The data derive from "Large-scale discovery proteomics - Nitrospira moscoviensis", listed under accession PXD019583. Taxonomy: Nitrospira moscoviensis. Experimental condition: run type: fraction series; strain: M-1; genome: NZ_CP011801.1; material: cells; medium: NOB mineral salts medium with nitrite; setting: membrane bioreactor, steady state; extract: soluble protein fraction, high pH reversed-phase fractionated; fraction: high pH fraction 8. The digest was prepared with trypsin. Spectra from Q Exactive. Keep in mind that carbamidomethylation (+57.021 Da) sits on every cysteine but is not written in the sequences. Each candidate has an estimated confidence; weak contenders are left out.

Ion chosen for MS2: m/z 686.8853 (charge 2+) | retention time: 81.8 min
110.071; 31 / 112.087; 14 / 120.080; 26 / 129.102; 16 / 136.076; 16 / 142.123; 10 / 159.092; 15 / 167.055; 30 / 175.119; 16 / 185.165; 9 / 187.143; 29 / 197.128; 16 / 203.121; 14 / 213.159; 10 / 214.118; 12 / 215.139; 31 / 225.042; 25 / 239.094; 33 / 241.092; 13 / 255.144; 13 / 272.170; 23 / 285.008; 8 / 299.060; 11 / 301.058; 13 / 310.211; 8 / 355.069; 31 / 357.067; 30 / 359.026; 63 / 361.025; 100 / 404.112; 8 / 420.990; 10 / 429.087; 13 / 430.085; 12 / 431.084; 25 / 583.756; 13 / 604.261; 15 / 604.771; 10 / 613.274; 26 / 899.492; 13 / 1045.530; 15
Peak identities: 215.139 (b2), 187.143 (a2), 197.128 (b2-H2O), 129.102 (y1-H2O), 899.492 (b8), 310.211 (b3-H2O)
Proposed peptide: LTITDIQNVIDK
P(correct): 60%
Competing matches: none